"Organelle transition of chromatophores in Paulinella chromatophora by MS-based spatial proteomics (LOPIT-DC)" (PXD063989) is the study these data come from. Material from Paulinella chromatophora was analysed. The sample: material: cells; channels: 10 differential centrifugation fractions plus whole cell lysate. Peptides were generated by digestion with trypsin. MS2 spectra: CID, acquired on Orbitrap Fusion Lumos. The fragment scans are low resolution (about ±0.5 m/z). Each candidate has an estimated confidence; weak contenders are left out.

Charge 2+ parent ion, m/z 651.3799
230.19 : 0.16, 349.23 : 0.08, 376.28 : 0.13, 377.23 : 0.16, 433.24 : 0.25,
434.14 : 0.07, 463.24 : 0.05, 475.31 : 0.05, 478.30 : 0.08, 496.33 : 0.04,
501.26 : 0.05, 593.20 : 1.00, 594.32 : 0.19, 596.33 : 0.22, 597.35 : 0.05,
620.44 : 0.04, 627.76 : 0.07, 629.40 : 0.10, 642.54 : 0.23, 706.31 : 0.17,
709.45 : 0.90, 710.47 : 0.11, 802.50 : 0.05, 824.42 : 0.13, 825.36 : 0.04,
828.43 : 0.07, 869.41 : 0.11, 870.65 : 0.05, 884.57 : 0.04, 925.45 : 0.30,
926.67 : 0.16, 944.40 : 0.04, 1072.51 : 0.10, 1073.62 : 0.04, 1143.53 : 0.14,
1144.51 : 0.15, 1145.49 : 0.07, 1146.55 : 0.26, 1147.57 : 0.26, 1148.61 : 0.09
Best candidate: [TMT6plex]-FTDLYGK[TMT6plex], 99%
Modifications: a TMT 6/10/11-plex tag on the N-terminus and a TMT 6/10/11-plex tag on K7
Molecular formula: C56[13C]8H98N10[15N]2O16
Theoretical neutral mass: 1300.7433 Da
Precursor error: +1.5 ppm
Observed mass: 1300.745 Da
Residues the ladder does not order: none
Peak identities: [(349.23, "a1"), (376.28, "y1"), (377.23, "b1"), (433.24, "y2"), (434.14, "y2 isotope"), (463.24, "y6 2+"), (478.30, "b2"), (593.20, "b3"), (594.32, "b3 isotope"), (596.33, "y3"), (597.35, "y3 isotope"), (642.54, "precursor-H2O 2+"), (706.31, "b4"), (709.45, "y4"), (710.47, "y4 isotope"), (824.42, "y5"), (825.36, "y5 isotope"), (869.41, "b5"), (925.45, "y6")]